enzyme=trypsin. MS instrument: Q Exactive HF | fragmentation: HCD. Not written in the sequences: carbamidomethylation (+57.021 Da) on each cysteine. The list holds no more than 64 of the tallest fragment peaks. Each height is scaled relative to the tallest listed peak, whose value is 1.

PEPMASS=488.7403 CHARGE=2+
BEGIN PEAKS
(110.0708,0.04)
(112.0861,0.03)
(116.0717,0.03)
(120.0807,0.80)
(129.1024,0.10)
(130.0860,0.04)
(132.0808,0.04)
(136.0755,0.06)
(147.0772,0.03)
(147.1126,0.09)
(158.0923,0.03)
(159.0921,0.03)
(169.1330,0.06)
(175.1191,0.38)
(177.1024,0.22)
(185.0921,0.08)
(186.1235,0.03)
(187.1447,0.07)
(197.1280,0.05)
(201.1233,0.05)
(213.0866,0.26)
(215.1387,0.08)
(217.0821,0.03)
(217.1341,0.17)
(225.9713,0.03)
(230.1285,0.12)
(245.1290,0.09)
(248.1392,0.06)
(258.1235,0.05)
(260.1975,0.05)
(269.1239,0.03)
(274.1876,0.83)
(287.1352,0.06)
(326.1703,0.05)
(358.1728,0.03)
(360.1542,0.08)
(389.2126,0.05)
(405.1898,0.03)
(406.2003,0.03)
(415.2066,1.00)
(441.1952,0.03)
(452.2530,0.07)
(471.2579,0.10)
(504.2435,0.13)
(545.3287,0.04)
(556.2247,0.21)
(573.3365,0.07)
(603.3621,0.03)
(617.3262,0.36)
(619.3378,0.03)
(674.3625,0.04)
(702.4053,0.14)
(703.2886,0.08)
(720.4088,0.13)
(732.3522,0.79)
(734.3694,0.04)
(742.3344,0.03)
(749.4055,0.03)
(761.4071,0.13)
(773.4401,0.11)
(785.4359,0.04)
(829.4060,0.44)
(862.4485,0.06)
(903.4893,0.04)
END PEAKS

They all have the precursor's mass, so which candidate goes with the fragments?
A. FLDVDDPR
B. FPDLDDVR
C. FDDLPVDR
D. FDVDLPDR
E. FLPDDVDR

Best fit: B

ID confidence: 99%
Fragment annotation: 112.09 -> R-17 immonium, 120.08 -> F immonium, 158.09 -> y1-17, 175.12 -> y1, 185.09 -> internal PD-28, 213.09 -> internal PD, 217.13 -> a2, 245.13 -> b2, 274.19 -> y2, 326.17 -> internal PDL, 360.15 -> b3, 389.21 -> y3, 406.20 -> y7-18^2, 415.21 -> y7^2, 441.20 -> internal PDLD, 504.24 -> y4, 556.22 -> internal PDLDD, 617.33 -> y5, 703.29 -> b6, 732.35 -> y6, 829.41 -> y7